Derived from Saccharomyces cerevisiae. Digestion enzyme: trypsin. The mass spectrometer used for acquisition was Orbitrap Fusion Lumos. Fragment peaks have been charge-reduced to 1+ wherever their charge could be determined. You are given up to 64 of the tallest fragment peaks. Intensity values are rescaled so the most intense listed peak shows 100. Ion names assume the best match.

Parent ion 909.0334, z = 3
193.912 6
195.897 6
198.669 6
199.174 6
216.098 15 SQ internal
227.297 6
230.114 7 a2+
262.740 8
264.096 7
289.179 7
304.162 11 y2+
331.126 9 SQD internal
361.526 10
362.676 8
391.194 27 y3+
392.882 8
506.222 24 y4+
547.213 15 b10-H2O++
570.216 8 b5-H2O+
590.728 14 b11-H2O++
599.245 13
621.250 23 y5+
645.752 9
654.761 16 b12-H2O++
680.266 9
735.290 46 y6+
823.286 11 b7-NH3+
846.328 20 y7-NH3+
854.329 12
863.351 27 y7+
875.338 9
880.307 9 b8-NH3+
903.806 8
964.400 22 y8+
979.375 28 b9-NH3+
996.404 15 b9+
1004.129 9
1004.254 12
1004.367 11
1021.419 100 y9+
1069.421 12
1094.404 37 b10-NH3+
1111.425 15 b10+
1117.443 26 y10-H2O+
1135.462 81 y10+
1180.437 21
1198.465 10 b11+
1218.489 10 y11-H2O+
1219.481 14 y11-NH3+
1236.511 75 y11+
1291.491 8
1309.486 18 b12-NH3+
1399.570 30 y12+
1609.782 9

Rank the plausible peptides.
QESQDHDGVDSQYTNGTQNDDSER
Estimated probability: 99%
Alternative assignments: none found